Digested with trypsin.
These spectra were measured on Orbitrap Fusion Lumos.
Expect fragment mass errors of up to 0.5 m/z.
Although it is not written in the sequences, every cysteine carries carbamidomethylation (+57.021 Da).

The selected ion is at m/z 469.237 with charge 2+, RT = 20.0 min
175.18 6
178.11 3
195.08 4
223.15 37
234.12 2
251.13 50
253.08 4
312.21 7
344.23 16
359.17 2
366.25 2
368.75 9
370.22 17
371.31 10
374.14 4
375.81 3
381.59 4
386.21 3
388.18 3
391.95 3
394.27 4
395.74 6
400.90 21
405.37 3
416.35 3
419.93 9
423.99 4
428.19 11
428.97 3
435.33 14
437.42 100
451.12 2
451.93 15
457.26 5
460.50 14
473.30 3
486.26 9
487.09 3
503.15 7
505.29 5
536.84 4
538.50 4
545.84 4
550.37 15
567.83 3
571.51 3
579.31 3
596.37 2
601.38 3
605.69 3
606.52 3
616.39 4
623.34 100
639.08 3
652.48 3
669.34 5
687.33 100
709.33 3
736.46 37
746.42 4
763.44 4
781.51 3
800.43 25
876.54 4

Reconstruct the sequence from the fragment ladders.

Precursor: m/z 469.237; charge: 2+; neutral mass: 936.459 Da.

y-ion series, C-terminus onward, starting at 19.018 (water plus a proton):
y1 175.18: +156.16 = R
y3 435.33: +260.15 = a gap that may be E + M, or F + L/I, or L/I + M(+15.99), or P + Y (this step gives no order)
y4 550.37: +115.04 = D
y5 687.33: +136.96 = H
y6 800.43: +113.10 = L/I
Last y ion to MH+: 137.04 = H

b ions read from the N-terminal end; the starting point is a proton (1.007):
b2 251.13: +250.12 = a gap that may be H + L/I, or S + Y (this step gives no order)
b3 388.18: +137.05 = H
b5 616.39: +228.21 = a gap that may be D + L/I, or E + V, or M + P, or N + N (this step gives no order)
b6 763.44: +147.05 = maybe F, or M(+15.99)
What remains between the final b ion and the whole peptide (MH+, less water)? 156.02 = R

Across the two ladders, b 616.39 to the complement of y 435.33: 113.25 = L/I

What the steps support is HLHDL[147.05 Da]R; they leave the rest open. Leu and Ile weigh the same, so both are written L.

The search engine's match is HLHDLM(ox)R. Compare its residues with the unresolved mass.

147.05: M(ox), 147.035 by calculation
Its calculated mass is 936.460 Da, and the precursor gives 936.459.

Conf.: 99%
What each peak is: 175.18: y1 | 223.15: a2 | 251.13: b2 | 344.23: y5++ | 370.22: b3-H2O | 388.18: b3 | 400.90: y6++ | 435.33: y3 | 460.50: p-H2O++ | 486.26: b4-NH3 | 487.09: b4-NH3 isotope | 550.37: y4 | 616.39: b5 | 669.34: y5-H2O | 687.33: y5 | 763.44: b6 | 800.43: y6